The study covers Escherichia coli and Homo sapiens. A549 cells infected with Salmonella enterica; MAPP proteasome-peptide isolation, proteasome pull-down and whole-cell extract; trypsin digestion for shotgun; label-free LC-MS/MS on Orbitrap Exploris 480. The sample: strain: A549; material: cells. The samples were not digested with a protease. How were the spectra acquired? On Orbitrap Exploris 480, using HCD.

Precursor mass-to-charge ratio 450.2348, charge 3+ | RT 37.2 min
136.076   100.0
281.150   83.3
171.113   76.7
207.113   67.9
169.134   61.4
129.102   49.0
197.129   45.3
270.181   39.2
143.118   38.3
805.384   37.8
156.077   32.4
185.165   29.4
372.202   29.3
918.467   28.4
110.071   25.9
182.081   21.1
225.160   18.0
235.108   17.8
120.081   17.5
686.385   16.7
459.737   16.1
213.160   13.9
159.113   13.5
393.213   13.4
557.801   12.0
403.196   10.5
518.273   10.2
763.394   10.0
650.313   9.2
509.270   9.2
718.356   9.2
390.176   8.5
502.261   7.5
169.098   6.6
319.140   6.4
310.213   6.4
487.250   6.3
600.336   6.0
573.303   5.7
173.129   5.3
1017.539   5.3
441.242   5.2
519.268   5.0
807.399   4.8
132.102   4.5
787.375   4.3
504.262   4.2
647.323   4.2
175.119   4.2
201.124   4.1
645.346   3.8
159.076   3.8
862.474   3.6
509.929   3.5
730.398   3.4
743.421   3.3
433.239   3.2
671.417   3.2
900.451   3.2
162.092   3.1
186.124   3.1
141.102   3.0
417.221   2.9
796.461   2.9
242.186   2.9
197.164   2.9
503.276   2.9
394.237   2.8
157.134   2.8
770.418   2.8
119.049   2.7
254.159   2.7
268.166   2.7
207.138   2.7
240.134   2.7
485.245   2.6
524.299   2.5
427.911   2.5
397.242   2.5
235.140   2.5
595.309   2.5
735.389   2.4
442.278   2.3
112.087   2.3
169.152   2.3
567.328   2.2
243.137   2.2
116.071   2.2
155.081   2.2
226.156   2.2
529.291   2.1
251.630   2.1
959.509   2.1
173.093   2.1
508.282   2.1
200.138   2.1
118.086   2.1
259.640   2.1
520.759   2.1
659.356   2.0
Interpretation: YAPVISAEKAYH
Posterior probability: 0.99
PTMs: none
Precursor mass error: +0.2 ppm
Observed mass: 1347.683 Da
Stretches of unproven order: Y1-A2
Assignments: 136.076 -> imm Y | 207.113 -> a2 | 805.384 -> y7 | 156.077 -> y1 | 372.202 -> y10³⁺ | 918.467 -> y8 | 110.071 -> imm H | 235.108 -> b2 | 459.737 -> y8²⁺ | 557.801 -> y10²⁺ | 403.196 -> y7²⁺ | 518.273 -> y4 | 509.270 -> y9²⁺ | 718.356 -> y6 | 390.176 -> y3 | 319.140 -> y2 | 310.213 -> internal-PVI | 1017.539 -> y9 | 787.375 -> y7-H2O | 647.323 -> y5 | 900.451 -> y8-H2O | 268.166 -> internal-APV | 397.242 -> internal-PVIS | 959.509 -> b9 | 259.640 -> y4²⁺